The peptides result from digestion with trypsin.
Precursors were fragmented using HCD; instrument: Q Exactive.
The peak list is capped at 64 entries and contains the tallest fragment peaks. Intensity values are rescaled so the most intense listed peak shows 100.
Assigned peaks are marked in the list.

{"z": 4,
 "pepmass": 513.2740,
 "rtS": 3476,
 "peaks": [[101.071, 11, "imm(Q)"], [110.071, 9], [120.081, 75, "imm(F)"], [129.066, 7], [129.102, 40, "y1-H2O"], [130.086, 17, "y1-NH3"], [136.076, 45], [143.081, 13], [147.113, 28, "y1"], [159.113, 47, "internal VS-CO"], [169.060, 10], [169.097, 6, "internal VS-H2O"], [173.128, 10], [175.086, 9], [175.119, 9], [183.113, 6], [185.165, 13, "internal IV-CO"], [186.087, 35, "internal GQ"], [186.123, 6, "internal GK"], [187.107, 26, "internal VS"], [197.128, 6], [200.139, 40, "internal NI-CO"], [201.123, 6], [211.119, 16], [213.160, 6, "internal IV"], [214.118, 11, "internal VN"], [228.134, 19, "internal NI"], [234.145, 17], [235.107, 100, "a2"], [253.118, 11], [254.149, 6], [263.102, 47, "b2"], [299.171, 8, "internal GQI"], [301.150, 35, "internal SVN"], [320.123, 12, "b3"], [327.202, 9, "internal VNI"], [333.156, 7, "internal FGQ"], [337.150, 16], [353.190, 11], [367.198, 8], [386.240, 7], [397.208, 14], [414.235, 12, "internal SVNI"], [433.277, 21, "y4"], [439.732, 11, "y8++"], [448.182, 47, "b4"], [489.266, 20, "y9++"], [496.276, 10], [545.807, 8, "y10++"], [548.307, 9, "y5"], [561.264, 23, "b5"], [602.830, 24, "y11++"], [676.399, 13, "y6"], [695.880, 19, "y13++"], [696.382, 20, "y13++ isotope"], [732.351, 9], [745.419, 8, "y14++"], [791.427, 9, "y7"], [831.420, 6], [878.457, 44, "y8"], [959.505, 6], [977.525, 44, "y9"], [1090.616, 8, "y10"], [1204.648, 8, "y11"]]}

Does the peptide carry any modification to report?
None.

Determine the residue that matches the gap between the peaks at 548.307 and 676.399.
The match is lysine (K): gap 128.092, residue mass 128.095.

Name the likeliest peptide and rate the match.
DFGQIVSVNIVSDKDTGKK
Assignment confidence: 0.99

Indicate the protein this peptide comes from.
Heterogeneous nuclear ribonucleoprotein 87F (Hrb87F, P48810), residues 137 to 155.

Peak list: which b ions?
b2, b3, b4 and b5.

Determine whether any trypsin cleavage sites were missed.
Number missed: 2, directly after K14 and K18.